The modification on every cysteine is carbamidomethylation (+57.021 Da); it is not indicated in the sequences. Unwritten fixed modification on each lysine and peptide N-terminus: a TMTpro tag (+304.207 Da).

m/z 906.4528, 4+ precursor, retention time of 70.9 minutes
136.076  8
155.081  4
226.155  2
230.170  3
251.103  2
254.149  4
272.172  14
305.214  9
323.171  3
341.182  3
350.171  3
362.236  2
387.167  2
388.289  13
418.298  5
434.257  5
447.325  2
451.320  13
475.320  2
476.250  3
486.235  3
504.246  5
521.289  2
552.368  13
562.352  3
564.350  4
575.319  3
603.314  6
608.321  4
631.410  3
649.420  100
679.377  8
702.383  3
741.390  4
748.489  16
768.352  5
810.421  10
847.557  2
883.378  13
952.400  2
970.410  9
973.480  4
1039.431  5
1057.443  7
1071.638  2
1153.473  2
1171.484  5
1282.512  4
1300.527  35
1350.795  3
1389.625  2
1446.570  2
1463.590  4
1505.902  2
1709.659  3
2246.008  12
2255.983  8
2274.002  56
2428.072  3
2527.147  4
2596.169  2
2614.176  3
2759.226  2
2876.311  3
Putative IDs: {"ESSCDSSNEYMDMKPGVSYVVPTK": "near certain"}
PTMs: only the fixed ones; Chemical formula: C137[13C]21H251N31[15N]6O52S3; Calculated mass: 3621.7823 Da; Mass error: -0.0 ppm; Explained intensity: 68%; Bond coverage: 17 of 23; Stretches of unproven order: M11-D12, M13-K14, P15-Y19
Fragment ions: 649.420 = y3, 1300.527 = b9, 748.489 = y4, 883.378 = b5, 552.368 = y2, 451.320 = y1, 810.421 = internal MDMK, 305.214 = cleaved tag, 970.410 = b6, 679.377 = internal DMK, 2255.983 = b14-NH3, 136.076 = Imm-Y, 1057.443 = b7, 603.314 = internal PGVSYV, 1039.431 = b7-H2O, 768.352 = b4, 504.246 = internal PGVSY, 434.257 = b1, 1171.484 = b8, 1463.590 = b10, 564.350 = internal MK, 254.149 = internal PGV, 155.081 = internal PG, 608.321 = b3, 1282.512 = b9-H2O, 631.410 = y3-H2O, 341.182 = internal PGVS, 1709.659 = b12, 350.171 = internal VSY, 1350.795 = y10, 1153.473 = b8-H2O, 521.289 = b2, 847.557 = y5, 251.103 = internal SY, 1446.570 = b10-NH3, 2596.169 = b18-NH3, 2759.226 = b19-NH3, 952.400 = b6-H2O

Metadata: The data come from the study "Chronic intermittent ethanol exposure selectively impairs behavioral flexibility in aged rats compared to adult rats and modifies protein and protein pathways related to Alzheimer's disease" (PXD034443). Organism: Rattus norvegicus. Sample details: material: hippocampus; time: aged (70 weeks old at start); tmt mix: ethanol gavage and water gavage rats; fraction: 1. Digest: trypsin. Note that the instrument was Q Exactive HF.